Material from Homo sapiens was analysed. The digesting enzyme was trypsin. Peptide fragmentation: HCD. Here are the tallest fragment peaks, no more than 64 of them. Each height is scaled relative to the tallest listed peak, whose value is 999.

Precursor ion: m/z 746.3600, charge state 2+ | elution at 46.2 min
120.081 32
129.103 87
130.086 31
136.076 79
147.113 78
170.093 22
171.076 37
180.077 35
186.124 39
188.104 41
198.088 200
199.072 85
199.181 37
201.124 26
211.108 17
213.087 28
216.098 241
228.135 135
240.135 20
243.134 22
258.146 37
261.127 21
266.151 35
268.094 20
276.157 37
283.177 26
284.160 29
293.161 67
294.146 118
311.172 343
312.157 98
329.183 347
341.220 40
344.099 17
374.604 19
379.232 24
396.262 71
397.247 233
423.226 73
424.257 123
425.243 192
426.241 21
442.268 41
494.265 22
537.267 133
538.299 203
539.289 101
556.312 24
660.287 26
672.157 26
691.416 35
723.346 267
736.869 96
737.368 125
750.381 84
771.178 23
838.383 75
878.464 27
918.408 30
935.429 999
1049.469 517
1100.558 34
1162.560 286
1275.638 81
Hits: {"QSIINPDWNFEK picked at isotope +1": 0.90}
Modifications: none
Formula: C68H99N17O21
Calculated monoisotopic mass: 1489.7201 Da
Share of listed intensity explained: 82%
Cleavages seen: 10 of 11
Protein: Vesicle-fusing ATPase (NSF, P46459)
Neutral mass: 1490.705 Da (M+1 peak)
Residues whose order the peaks leave open: Q1-S2
Assigned peaks: {"120.081": "F immonium", "129.103": "y1-H2O", "130.086": "y1-NH3", "147.113": "y1", "188.104": "a2", "198.088": "b2-H2O", "199.072": "b2-NH3", "201.124": "internal SI", "213.087": "internal PD", "216.098": "b2", "228.135": "internal IN", "258.146": "y2-H2O", "276.157": "y2", "311.172": "b3-H2O", "312.157": "b3-NH3", "329.183": "b3", "341.220": "internal IIN", "423.226": "y3", "424.257": "b4-H2O", "425.243": "b4-NH3", "442.268": "b4", "537.267": "y4", "538.299": "b5-H2O", "539.289": "b5-NH3", "556.312": "b5", "723.346": "y5", "736.869": "prec-H2O^2", "737.368": "prec-NH3^2", "750.381": "b7-H2O", "838.383": "y6", "918.408": "y7-NH3", "935.429": "y7", "1049.469": "y8", "1162.560": "y9", "1275.638": "y10"}